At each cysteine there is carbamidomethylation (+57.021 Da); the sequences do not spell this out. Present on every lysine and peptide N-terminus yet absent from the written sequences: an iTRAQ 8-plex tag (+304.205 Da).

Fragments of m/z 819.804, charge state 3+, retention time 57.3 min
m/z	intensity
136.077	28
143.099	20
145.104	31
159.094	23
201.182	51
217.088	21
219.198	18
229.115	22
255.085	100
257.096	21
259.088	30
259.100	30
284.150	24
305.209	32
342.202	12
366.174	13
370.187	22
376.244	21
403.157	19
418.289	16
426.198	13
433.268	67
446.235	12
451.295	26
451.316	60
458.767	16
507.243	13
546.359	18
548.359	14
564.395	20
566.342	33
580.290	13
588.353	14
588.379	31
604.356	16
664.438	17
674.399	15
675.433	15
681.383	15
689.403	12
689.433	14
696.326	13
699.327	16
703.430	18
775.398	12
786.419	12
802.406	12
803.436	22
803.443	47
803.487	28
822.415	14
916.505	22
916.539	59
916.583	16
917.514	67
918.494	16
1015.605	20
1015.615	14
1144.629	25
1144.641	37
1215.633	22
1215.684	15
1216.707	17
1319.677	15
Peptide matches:
#1 QIQELVEAIVLPMTHK, secure
Modified residues: only the fixed ones; Matched intensity: 33%; Residues whose order the peaks leave open: Q3-E4, I9-L11, P12-M13
Peaks accounted for:
y1	451.316
y2	588.379
y3	689.433
y5	917.514
b1	433.268
b2	546.359
b4	803.443
b5	916.539
b6	1015.605
b7	1144.641
b8	1215.684
y4-NH3	803.436
b4-NH3	786.419
int ELV	342.202
whole tag	305.209

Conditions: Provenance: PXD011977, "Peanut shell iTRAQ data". The sample material stems from Arachis hypogaea. Sample conditions: run type: fraction series; material: shell; extract: high-pH reversed-phase peptide fraction; itraq channels: mixed treatment conditions. Protease: trypsin. Mass spectrometer used: TripleTOF 5600.